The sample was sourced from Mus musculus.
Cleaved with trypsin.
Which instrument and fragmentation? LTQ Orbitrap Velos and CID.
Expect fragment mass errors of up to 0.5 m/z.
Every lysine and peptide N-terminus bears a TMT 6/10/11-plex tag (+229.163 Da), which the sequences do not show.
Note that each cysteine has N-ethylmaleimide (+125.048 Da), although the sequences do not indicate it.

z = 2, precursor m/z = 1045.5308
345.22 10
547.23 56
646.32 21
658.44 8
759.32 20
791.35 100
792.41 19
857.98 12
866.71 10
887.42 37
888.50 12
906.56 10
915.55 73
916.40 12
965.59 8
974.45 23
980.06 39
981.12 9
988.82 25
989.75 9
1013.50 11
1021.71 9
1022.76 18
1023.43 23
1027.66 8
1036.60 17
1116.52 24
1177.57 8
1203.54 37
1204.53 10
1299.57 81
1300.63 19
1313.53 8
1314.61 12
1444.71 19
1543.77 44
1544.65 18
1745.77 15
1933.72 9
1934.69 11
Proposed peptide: N[Deamidated]SDVLQSPLDSTARDEL
Probability correct: 0.99
Mods: deamidation on N1 | Molecular formula: C84[13C]4H145N22[15N]O35 | Calculated monoisotopic mass: 2089.0378 Da | Mass error: +4.4 ppm | Bonds covered: 10 of 16
Interpreted peaks:
345.22 10 b1
547.23 56 b3
646.32 21 b4
658.44 8 n/a
759.32 20 b5
791.35 100 y7
792.41 19 y7 13C
857.98 12 b14 2+
866.71 10 n/a
887.42 37 b6
888.50 12 b6 13C
906.56 10 y8 or b15-H2O 2+
915.55 73 b15 2+
916.40 12 n/a
965.59 8 n/a
974.45 23 b7
980.06 39 b16 2+
981.12 9 n/a
988.82 25 n/a
989.75 9 n/a
1013.50 11 n/a
1021.71 9 n/a
1022.76 18 n/a
1023.43 23 n/a
1027.66 8 n/a
1036.60 17 precursor-H2O 2+
1116.52 24 y10
1177.57 8 n/a
1203.54 37 y11
1204.53 10 y11 13C
1299.57 81 b10
1300.63 19 b10 13C
1313.53 8 y12-H2O
1314.61 12 y12-NH3
1444.71 19 y13
1543.77 44 y14
1544.65 18 y14 13C
1745.77 15 y16
1933.72 9 n/a
1934.69 11 n/a